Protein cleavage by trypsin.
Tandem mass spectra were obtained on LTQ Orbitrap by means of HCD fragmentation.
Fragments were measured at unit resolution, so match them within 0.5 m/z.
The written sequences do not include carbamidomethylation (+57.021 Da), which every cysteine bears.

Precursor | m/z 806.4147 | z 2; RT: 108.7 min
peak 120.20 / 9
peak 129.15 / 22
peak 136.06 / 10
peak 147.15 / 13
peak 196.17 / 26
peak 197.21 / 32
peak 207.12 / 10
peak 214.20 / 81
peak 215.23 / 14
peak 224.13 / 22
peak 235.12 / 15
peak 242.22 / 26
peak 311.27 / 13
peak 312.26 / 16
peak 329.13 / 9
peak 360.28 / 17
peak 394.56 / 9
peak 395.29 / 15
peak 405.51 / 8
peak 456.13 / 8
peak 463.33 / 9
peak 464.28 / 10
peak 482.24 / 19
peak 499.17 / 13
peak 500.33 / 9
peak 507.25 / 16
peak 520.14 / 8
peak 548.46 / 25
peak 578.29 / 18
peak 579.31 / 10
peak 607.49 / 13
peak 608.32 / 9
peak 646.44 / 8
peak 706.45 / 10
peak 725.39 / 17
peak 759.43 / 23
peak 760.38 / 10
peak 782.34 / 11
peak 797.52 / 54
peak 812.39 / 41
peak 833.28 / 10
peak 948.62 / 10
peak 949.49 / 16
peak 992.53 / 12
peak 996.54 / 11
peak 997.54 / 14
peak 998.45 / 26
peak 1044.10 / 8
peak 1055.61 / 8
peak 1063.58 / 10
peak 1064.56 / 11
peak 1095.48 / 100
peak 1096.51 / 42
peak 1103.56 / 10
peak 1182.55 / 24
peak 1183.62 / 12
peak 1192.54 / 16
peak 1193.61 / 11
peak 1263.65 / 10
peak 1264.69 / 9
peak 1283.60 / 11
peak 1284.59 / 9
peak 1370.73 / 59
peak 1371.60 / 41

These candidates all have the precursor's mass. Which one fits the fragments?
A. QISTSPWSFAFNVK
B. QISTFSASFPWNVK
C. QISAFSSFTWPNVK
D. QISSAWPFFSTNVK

(A)
Matched b and y ions stand at 14 for A, 8 for B, 6 for C and 8 for D.

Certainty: 99%
Interpreted peaks: y1-H2O (129.15) | y1 (147.15) | a2 (214.20) | b2-H2O (224.13) | b2 (242.22) | b3 (329.13) | y3 (360.28) | b5-H2O (499.17) | y4 (507.25) | y9²⁺ (548.46) | y5 (578.29) | y6 (725.39) | b7-H2O (782.34) | precursor-H2O²⁺ (797.52) | y7 (812.39) | y8 (998.45) | y9 (1095.48) | y9+i (1096.51) | y10 (1182.55) | y10+i (1183.62) | y11 (1283.60) | y11+i (1284.59) | y12 (1370.73) | y12+i (1371.60)